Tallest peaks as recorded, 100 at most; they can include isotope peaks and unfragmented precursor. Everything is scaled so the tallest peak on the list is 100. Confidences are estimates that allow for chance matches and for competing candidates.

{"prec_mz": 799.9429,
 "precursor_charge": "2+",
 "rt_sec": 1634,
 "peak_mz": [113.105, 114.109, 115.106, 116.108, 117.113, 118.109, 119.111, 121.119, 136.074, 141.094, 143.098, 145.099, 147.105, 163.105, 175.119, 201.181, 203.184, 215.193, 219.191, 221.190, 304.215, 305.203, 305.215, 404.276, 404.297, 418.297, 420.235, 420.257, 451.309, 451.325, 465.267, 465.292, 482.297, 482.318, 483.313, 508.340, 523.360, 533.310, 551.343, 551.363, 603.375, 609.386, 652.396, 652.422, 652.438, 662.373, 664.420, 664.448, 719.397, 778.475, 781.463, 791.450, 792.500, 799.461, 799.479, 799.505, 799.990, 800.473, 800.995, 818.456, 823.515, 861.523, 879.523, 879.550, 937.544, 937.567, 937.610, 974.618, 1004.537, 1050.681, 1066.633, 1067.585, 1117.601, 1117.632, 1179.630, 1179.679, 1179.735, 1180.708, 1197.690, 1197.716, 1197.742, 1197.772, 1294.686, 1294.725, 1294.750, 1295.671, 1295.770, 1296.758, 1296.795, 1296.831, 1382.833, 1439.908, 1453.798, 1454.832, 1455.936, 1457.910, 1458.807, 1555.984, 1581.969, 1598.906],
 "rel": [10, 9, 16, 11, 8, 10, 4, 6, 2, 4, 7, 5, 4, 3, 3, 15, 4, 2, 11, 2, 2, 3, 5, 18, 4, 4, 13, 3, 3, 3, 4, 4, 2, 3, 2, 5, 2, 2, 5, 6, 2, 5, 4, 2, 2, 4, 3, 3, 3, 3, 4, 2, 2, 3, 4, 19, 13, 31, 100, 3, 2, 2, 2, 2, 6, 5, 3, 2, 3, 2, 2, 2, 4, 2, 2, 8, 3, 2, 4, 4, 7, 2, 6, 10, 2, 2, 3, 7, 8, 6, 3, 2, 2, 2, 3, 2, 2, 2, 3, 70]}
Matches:
#1 (itraq8)-DLEGVEGLPPLR [0.90]
Chemical formula: C64[13C]7H119N18[15N]O22; Calculated mass: 1597.8982 Da; Precursor mass error: -16.9 ppm; Share of listed intensity explained: 32%; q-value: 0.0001; Observed mass: 1597.871 Da; Residues whose order the peaks leave open: L2-E3, P9-L11
Ions assigned: 175.12 y1; 482.32 y4; 652.42 y6; 781.46 y7; 937.54 y9; 1179.68 y11; 420.24 b1; 662.37 b3; 719.40 b4; 818.46 b5; 1004.54 b7; 1117.60 b8; 465.29 y4-NH3; 791.45 parent-NH3^2; 1598.91 parent; 305.22 intact tag; 113.11 reporter ion; 114.11 reporter ion; 115.11 reporter ion; 116.11 reporter ion; 117.11 reporter ion; 118.11 reporter ion; 119.11 reporter ion; 121.12 reporter ion

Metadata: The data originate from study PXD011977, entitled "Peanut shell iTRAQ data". Sample: Arachis hypogaea. Sample conditions: run type: fraction series; material: shell; extract: high-pH reversed-phase peptide fraction; itraq channels: mixed treatment conditions. Digested with trypsin. MS/MS acquired on TripleTOF 5600.